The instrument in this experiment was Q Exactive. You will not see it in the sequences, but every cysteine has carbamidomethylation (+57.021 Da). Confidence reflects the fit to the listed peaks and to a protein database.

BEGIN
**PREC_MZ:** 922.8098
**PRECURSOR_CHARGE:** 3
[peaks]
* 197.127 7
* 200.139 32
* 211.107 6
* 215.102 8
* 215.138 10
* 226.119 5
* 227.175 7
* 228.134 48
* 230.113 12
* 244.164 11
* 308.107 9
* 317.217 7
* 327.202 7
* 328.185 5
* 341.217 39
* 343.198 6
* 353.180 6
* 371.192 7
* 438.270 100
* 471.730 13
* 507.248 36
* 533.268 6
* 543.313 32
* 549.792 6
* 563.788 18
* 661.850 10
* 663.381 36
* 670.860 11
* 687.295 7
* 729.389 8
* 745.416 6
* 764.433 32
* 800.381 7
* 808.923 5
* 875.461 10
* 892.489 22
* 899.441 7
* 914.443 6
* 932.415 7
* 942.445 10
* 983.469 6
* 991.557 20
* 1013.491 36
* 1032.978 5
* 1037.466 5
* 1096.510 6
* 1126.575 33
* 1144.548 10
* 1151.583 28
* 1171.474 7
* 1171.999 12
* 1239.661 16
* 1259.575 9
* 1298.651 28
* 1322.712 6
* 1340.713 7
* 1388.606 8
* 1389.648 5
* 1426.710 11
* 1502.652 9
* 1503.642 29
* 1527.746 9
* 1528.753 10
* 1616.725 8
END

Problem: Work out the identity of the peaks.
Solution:
197.127  internal-LT-H2O
200.139  a2
211.107  b2-NH3
215.138  internal-LT
226.119  internal-PQ
227.175  internal-IL
228.134  b2
230.113  internal-TQ
244.164  y2
308.107  internal-FC
327.202  b3
341.217  y3
343.198  internal-VKD
438.270  y4
471.730  b8^2+
507.248  b9^2+
563.788  b10^2+
661.850  b12-H2O^2+
663.381  y6
670.860  b12^2+
764.433  y7
875.461  y8-NH3
892.489  y8
914.443  a8
942.445  b8
991.557  y9
1013.491  b9
1126.575  b10
1151.583  y10
1239.661  b11
1298.651  y11
1322.712  b12-H2O
1340.713  b12
1426.710  y12
1527.746  y13
1528.753  y13 isotope

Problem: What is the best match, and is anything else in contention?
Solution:
1. VQVKDDQEAILTQFCVQTPQPPPK: 0.99